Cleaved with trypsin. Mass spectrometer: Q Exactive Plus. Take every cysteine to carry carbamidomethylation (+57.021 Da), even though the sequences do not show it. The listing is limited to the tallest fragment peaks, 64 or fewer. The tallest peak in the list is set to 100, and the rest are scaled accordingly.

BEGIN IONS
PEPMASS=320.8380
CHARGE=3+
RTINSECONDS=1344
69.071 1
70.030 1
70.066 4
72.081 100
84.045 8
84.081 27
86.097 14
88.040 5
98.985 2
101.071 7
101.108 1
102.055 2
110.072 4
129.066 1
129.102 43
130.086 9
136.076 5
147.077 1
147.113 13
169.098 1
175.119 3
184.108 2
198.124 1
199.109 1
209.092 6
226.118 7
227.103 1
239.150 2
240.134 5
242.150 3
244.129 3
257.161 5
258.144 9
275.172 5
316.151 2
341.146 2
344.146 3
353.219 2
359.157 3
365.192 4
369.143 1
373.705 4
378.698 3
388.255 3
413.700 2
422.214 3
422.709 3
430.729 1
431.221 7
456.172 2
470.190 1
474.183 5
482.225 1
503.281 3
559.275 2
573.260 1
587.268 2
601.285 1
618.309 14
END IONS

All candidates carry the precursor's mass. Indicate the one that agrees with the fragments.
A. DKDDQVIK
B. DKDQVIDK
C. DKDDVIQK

C = DKDDVIQK. Totals of matched b and y ions: 4 for A, 3 for B and 6 for C.

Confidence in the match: 99%
Ion assignments: 72.08 Imm-V; 84.05 Imm-Q-NH3; 84.08 Imm-K-NH3; 86.10 Imm-L/I; 88.04 a1; 101.07 Imm-Q; 101.11 Imm-K; 129.10 y1-H2O; 130.09 y1-NH3; 147.11 y1; 226.12 b2-H2O; 227.10 b2-NH3; 242.15 internal IQ; 244.13 b2; 257.16 y2-H2O; 258.14 y2-NH3; 275.17 y2; 341.15 b3-H2O; 359.16 b3; 388.26 y3; 456.17 b4-H2O; 474.18 b4